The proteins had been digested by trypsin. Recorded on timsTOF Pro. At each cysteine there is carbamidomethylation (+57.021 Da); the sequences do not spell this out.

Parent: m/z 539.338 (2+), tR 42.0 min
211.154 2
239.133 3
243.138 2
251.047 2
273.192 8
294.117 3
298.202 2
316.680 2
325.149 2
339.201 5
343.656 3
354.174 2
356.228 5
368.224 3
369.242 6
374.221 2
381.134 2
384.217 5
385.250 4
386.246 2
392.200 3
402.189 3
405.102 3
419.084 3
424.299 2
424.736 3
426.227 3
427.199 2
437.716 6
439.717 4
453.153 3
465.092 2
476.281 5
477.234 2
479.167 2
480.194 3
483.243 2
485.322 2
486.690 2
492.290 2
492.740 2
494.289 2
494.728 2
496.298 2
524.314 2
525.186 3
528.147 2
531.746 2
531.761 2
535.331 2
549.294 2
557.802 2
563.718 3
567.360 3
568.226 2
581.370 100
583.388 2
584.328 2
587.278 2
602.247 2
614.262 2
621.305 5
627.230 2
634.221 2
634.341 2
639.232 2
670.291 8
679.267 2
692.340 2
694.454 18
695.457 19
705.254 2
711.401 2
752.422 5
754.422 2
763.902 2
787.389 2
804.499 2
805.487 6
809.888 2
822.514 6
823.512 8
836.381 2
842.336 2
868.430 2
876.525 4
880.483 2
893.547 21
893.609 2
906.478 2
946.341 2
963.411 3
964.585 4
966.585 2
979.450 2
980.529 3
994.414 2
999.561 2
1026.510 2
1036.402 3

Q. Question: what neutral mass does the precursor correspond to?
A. Neutral mass: 1076.661 Da; formula: (m/z − 1.00728) × 2.

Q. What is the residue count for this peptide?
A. It contains 10 residues.

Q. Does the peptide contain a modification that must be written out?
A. No modifications to list.

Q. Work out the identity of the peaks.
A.
- 581.370: y5
- 893.547: y8
- 694.454: y6
- 805.487: y7-NH3
- 822.514: y7
- 339.201: internal-QLP
- 356.228: a4
- 384.217: b4
- 385.250: y3
- 876.525: y8-NH3
- 964.585: y9
- 368.224: y3-NH3

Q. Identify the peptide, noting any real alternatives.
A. LAAQLPVLPR
Match probability: 0.99

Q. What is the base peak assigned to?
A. mz=581.370; ion=y5; description=the last 5 residues (PVLPR), charge 1+